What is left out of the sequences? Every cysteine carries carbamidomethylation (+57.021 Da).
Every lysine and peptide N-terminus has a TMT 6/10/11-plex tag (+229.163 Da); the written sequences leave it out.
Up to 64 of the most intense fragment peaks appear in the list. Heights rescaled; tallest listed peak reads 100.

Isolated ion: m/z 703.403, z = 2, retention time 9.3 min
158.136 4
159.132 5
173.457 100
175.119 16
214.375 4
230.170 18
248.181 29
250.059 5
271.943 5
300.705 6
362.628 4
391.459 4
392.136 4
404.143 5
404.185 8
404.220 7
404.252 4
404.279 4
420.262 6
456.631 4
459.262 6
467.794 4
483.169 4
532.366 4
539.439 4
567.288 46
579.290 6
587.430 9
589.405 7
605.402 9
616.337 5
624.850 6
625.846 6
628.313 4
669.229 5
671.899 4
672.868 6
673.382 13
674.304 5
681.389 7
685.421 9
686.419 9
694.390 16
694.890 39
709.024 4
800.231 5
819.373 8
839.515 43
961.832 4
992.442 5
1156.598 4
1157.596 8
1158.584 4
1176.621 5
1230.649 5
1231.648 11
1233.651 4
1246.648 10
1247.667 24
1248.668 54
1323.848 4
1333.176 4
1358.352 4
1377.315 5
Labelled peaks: 175.12 [y1+]; 230.17 [intact tag]; 567.29 [y5+]; 587.43 [b1+]; 694.39 [precursor-H2O++]; 694.89 [precursor-NH3++]; 819.37 [y7+]; 839.52 [b3+]
Proposed peptide: KHDGSTFR
Assignment confidence: moderate
Measured neutral mass: 1404.791 Da

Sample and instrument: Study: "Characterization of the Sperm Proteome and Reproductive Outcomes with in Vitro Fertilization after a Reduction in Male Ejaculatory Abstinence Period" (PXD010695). The sample derives from Homo sapiens. Sample details: material: sperm from semen; clinical group: normal. The digest was prepared with trypsin. The mass spectrometer used was Orbitrap Fusion, with HCD as the fragmentation method.